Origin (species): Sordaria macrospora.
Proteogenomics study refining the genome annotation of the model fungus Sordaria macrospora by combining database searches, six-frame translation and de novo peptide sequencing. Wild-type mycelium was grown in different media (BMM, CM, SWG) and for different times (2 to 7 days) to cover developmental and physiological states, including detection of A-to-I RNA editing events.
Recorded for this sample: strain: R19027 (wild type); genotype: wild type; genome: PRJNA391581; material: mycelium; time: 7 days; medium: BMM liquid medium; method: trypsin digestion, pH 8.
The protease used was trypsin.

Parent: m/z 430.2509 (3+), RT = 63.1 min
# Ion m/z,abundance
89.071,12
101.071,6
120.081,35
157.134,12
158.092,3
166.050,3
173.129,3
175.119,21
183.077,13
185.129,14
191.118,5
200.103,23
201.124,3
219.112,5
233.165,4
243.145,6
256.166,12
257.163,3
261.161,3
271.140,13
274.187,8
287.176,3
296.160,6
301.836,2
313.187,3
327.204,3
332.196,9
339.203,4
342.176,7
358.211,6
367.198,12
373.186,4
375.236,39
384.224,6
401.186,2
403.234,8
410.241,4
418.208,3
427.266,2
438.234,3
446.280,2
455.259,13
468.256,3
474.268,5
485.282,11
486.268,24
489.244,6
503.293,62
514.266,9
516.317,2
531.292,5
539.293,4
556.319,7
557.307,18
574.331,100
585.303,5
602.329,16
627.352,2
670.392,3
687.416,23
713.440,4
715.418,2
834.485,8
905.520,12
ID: AQALAFLAQTVR (confidence 0.99)
PTMs: none
Chemical formula: C58H97N17O16
Calculated mass: 1287.7299 Da
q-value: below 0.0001
Protein: Importin N-terminal domain-containing protein (SMACR_03371, A0A8S8ZXC8)
Location: 271-282
Species: Sordaria macrospora
Precursor neutral mass: 1287.731 Da
Ions assigned:
574.33,y5
503.29,y4
375.24,y3
120.08,imm F
486.27,y4-17
687.42,y6
200.10,b2
175.12,y1
557.31,y5-17
602.33,b6
185.13,int(AL)
271.14,b3
183.08,b2-17
455.26,b5
256.17,int(ALA)
367.20,b4-17
157.13,int(AL-28)
905.52,y8
485.28,y4-18
332.20,int(LAF)
403.23,int(ALAF)
834.49,y7
274.19,y2
556.32,y5-18
101.07,imm Q
243.15,a3
384.22,b4
358.21,y3-17
191.12,int(AF-28)
219.11,int(AF)
585.30,b6-17
233.17,int(FL-28)
313.19,int(QAL)
438.23,b5-17
261.16,int(FL)
201.12,int(TV)
173.13,int(TV-28)
257.16,y2-17
670.39,y6-17
158.09,y1-17
715.42,b7
427.27,a5